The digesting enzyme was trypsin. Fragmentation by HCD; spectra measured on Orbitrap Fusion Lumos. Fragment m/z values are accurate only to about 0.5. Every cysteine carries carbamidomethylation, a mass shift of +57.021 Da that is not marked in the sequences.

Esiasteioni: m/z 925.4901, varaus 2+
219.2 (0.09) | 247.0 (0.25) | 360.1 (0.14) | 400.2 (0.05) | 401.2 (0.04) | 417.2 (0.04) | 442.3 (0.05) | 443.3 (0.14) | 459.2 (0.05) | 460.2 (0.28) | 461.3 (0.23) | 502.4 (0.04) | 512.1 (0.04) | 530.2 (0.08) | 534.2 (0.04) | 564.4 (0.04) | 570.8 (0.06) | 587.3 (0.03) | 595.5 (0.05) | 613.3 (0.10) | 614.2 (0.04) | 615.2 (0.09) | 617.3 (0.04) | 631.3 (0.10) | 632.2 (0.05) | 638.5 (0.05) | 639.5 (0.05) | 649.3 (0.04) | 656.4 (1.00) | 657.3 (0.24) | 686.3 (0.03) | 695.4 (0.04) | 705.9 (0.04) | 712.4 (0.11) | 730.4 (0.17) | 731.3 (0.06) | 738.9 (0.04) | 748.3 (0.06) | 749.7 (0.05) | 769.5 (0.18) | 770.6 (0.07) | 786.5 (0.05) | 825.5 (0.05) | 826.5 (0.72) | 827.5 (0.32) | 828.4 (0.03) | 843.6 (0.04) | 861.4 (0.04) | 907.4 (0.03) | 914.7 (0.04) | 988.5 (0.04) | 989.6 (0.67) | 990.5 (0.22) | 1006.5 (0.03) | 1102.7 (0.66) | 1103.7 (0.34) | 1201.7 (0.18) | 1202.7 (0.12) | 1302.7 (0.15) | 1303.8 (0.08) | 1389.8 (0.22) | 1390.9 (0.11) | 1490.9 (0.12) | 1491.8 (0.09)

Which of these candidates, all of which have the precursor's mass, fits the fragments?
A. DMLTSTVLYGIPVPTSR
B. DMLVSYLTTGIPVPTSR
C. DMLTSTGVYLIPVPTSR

The answer is DMLTSTVLYGIPVPTSR, option A. Looking at matched b and y ions, we get 17 for A, 10 for B and 15 for C.

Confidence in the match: 0.99
Assigned peaks:
ion	m/z
a2	219.2
b2	247.0
b3	360.1
y4-H2O	442.3
b4-H2O or y4-NH3	443.3
y4	460.2
b4	461.3
b5-H2O	530.2
b6-H2O	631.3
b6-H2O 13C	632.2
y6-H2O	638.5
b6	649.3
y6	656.4
y6 13C	657.3
y13^2	695.4
b7-H2O	730.4
b7-H2O 13C	731.3
b7	748.3
y7	769.5
y7 13C	770.6
y8	826.5
y8 13C	827.5
b8-H2O	843.6
b8	861.4
y9	989.6
y9 13C	990.5
b9-H2O	1006.5
y10	1102.7
y10 13C	1103.7
y11	1201.7
y11 13C	1202.7
y12	1302.7
y12 13C	1303.8
y13	1389.8
y14	1490.9
y14 13C	1491.8